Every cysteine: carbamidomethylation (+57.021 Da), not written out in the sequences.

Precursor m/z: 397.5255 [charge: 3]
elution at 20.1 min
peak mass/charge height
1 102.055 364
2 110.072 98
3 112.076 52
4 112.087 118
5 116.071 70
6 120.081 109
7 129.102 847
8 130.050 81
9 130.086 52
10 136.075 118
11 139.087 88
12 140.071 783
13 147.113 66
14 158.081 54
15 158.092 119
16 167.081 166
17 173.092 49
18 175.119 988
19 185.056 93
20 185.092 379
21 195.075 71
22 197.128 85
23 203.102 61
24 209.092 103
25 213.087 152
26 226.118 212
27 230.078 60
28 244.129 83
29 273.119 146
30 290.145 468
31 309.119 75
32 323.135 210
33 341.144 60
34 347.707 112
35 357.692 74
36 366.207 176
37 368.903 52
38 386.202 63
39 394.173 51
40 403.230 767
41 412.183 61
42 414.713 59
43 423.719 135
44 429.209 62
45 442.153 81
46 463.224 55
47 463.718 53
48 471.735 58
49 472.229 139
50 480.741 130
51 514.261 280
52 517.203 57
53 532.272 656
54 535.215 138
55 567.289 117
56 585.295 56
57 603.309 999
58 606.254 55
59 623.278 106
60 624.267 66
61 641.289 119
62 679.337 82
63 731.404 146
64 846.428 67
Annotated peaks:
102.055  a(1)
112.087  R-NH3 immonium
158.092  y(1)-NH3
175.119  y(1)
203.102  a(2)
213.087  b(2)-H2O
230.078  internal-ND
244.129  internal-DK
273.119  y(2)-NH3
290.145  y(2)
357.692  y(6)-NH3++
366.207  y(6)++
386.202  y(3)-NH3
403.230  y(3)
414.713  y(7)-H2O++
423.719  y(7)++
429.209  internal-NDKA
442.153  b(4)-H2O
471.735  y(8)-H2O++
472.229  y(8)-NH3++
480.741  y(8)++
514.261  y(4)-H2O
532.272  y(4)
585.295  y(5)-H2O
603.309  y(5)
641.289  b(6)-H2O
731.404  y(6)
846.428  y(7)
ID: ETNDKAELDR, 99%
Mods: none; Chemical formula: C47H79N15O21; Calculated monoisotopic mass: 1189.5575 Da; Intensity explained: 57%; Backbone bonds with an ion: 8 of 9; Protein: Protein Red (IK, Q13123); Organism: Homo sapiens; Order not fixed by the main ion series: E1-T2

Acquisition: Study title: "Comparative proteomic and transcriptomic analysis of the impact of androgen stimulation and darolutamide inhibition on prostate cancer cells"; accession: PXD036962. Organism of origin: Homo sapiens. Conditions of this sample: strain: VCaP; material: prostate cancer cell line. Proteins were subjected to digestion with trypsin. Spectra were recorded on Q Exactive Plus using HCD fragmentation.